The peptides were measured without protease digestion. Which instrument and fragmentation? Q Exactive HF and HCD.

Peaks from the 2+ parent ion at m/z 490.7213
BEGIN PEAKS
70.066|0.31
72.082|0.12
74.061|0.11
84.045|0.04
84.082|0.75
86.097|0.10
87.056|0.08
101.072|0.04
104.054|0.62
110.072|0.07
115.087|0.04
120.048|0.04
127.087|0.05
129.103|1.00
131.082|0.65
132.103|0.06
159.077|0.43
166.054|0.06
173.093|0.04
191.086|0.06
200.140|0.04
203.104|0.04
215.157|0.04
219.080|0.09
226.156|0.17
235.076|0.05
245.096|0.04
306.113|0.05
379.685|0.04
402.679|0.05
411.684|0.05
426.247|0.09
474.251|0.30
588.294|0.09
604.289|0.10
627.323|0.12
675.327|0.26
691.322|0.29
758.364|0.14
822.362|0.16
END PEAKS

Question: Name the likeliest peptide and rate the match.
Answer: SAM[Oxidation]SNPRAM (0.98)

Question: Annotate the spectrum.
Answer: 474.251 -> y4, 588.294 -> y5, 675.327 -> y6, 822.362 -> y7, 411.684 -> y7++, 159.077 -> b2, 306.113 -> b3, 758.364 -> y7-CH4SO, 379.685 -> y7-CH4SO++, 402.679 -> y7-H2O++, 131.082 -> a2, 191.086 -> AM[Oxidation]-CO internal, 219.080 -> AM[Oxidation] internal, 235.076 -> M[Oxidation]S internal, 70.066 -> imm(P), 87.056 -> imm(N), 104.054 -> imm(M)

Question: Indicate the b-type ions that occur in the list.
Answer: b2 and b3.